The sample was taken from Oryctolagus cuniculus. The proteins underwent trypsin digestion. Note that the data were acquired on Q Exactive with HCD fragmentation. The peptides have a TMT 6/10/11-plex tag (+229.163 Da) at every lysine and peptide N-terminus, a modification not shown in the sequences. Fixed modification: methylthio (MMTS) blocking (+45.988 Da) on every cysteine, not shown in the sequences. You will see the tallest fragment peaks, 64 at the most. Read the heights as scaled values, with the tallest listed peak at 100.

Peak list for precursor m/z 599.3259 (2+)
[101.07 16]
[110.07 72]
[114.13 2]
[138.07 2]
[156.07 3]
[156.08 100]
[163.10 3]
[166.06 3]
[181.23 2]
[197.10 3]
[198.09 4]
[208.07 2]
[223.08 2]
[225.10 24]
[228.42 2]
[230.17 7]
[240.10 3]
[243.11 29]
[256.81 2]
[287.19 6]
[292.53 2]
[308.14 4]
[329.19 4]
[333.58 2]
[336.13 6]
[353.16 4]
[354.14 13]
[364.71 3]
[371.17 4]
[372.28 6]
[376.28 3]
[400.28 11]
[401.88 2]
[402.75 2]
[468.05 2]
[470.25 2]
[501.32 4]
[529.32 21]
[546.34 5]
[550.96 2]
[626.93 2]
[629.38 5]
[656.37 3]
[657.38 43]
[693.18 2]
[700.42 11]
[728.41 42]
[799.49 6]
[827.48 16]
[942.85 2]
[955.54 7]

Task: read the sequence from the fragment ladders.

Charge 2+ and m/z 599.3259 put the neutral mass of the precursor at 1196.637 Da.

y series, reading in from the C-terminus, initial value water plus a proton (19.018):
y1 156.08: +137.06 = H
y2 243.11: +87.03 = S
y3 371.17: +128.06 = Q
Delta mass, final y ion to intact peptide (MH+): 826.47 = a stretch of undetermined residues

Here is the b series, read from the N-terminus and starting from a proton (1.007):
b1 287.19: +286.18 = G with the terminal +229.16
b2 400.28: +113.09 = L/I
b3 529.32: +129.04 = E
b4 657.38: +128.06 = Q
b5 728.41: +71.03 = A
b6 827.48: +99.07 = V
b7 955.54: +128.06 = Q
From the end of the b ladder to the whole peptide (MH+, less water): 224.09 = a gap that could be H + S

Peptide match GIEQAVQSH; calc. mass 1196.635 Da. Caveat: nothing in these steps tells L from I.

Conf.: secure
Peak assignments: {"101.07": "imm Q", "110.07": "imm H", "138.07": "y1-18", "156.08": "y1", "225.10": "y2-18", "230.17": "tag ion", "243.11": "y2", "287.19": "b1", "353.16": "y3-18", "354.14": "y3-17", "371.17": "y3", "372.28": "a2", "400.28": "b2", "501.32": "a3", "529.32": "b3", "629.38": "a4", "657.38": "b4", "700.42": "a5", "728.41": "b5", "799.49": "a6", "827.48": "b6", "955.54": "b7"}